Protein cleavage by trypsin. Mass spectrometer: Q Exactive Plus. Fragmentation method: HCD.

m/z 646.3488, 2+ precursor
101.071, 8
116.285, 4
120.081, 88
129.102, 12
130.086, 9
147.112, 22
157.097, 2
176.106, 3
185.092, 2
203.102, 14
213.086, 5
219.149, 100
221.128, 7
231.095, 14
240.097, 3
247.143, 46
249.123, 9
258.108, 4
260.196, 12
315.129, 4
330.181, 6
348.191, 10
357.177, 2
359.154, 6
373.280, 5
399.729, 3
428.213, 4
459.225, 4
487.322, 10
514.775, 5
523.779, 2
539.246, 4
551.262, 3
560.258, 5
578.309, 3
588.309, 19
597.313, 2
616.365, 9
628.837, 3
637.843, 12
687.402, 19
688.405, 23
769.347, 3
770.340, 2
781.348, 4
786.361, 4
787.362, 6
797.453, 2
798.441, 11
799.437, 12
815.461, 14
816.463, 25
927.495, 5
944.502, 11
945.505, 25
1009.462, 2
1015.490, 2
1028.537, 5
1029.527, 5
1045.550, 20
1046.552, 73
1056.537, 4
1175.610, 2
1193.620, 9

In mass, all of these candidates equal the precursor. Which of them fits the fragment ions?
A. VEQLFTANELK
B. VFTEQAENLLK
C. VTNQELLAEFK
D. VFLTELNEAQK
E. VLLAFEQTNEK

Choice B (VFTEQAENLLK). Matched fragment ions of the b and y series: 3 for A, 11 for B, 2 for C, 3 for D and 1 for E.

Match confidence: 99%
Assignments:
147.112: y1+
260.196: y2+
373.280: y3+
487.322: y4+
616.365: y5+
687.402: y6+
815.461: y7+
944.502: y8+
1045.550: y9+
247.143: b2+
348.191: b3+
129.102: y1-H2O+
130.086: y1-NH3+
797.453: y7-H2O+
798.441: y7-NH3+
330.181: b3-H2O+
459.225: b4-H2O+
787.362: b7-H2O+
219.149: a2+
203.102: internal-TE-CO
213.086: internal-TE-H2O
221.128: internal-FT-CO
231.095: internal-TE
240.097: internal-EQ-H2O
249.123: internal-FT
258.108: internal-EQ
315.129: internal-AEN
357.177: internal-ENL
359.154: internal-TEQ
428.213: internal-AENL
101.071: Imm-Q
120.081: Imm-F